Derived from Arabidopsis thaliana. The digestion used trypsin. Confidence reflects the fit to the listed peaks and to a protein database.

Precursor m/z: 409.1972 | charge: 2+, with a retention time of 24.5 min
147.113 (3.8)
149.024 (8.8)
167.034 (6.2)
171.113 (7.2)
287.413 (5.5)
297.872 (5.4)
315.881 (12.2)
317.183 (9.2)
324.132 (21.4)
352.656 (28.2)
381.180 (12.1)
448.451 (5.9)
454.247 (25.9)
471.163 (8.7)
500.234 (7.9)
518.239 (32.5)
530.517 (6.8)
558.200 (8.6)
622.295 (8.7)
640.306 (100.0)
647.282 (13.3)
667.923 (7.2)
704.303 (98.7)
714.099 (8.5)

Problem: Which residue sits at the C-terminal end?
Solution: Lysine, written K.

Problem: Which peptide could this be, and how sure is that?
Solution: IGEHM(+15.99)SK (0.99)

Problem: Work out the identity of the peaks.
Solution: 147.113 [y1+], 171.113 [b2+], 317.183 [y3-CH4SO+], 324.132 [GEH internal], 352.656 [y6++], 381.180 [y3+], 471.163 [GEHM(+15.99) internal], 500.234 [y4-H2O+], 518.239 [y4+], 640.306 [y6-CH4SO+], 647.282 [y5+], 704.303 [y6+]